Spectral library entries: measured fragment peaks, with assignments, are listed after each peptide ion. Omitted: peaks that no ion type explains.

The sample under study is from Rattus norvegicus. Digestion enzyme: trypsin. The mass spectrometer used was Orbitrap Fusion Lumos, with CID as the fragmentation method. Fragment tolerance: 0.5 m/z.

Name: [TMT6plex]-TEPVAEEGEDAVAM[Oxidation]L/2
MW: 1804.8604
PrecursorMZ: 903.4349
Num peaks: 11
350.16 19 y3
449.26 13 y4
656.44 17 b4
727.47 19 b5
764.42 76 y7
856.49 15 b6
950.29 14 y9
985.51 17 b7
1357.58 23 b11
1456.69 100 b12
1527.74 34 b13
Match probability: 99%